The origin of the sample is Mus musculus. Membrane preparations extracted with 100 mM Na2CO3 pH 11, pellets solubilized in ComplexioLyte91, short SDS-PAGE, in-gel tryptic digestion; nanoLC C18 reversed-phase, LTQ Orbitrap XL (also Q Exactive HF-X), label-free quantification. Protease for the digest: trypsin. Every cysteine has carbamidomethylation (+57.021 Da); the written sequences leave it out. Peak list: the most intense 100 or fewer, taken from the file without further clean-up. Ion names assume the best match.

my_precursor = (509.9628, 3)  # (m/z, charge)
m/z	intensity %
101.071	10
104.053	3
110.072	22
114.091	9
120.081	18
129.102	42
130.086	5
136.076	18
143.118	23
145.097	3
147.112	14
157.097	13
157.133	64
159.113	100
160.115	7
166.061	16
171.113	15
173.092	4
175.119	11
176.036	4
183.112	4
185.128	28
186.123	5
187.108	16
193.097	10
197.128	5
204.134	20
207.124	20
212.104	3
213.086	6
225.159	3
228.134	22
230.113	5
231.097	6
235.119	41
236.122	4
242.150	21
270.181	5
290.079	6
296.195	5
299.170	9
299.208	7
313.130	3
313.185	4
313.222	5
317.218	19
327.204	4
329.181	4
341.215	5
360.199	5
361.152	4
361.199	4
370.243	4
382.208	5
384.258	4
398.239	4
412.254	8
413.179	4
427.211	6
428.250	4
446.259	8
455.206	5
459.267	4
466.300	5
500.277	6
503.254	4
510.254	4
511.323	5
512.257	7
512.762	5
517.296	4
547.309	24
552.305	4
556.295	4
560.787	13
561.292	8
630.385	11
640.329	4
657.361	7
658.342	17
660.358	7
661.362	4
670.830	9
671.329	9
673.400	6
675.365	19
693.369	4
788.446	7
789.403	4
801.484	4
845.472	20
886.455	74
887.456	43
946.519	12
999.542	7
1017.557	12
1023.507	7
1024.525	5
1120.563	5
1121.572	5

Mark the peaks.
147.11 y1 +K
204.13 y2 +G
317.22 y3 +L
159.11 y3 2+
446.26 y4 +E
547.31 y5 +T
675.37 y6 +Q
788.45 y7 +L
845.47 y8 +G
946.52 y9 +T
1017.56 y10 +A
185.13 b2 +AL
242.15 b3 +G
341.22 b4 +V
412.25 b5 +A
129.10 y1-H2O
130.09 y1-NH3
186.12 y2-H2O
187.11 y2-NH3
299.21 y3-H2O
428.25 y4-H2O
657.36 y6-H2O
658.34 y6-NH3
329.18 y6-H2O 2+
999.54 y10-H2O
500.28 y10-H2O 2+
157.13 a2
313.22 a4
384.26 a5
143.12 internal-LG-CO
145.10 internal-AT-CO
157.10 internal-GV
171.11 internal-LG
173.09 internal-AT
212.10 internal-QT-H2O
213.09 internal-TE-H2O
228.13 internal-GVA
230.11 internal-QT
231.10 internal-TE
270.18 internal-LGV
299.17 internal-GLQ
327.20 internal-GVAV
101.07 imm Q

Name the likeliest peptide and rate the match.
1) ALGVAVATGLQTELGK [very strong]
Further peaks fit a co-eluting peptide: SVGYPHPEWIWR/3 at m/z 509.59, with y1 175.12, y2 361.20, y4 660.36, y5 789.40, y6 886.46, y7 1023.51, y8 1120.56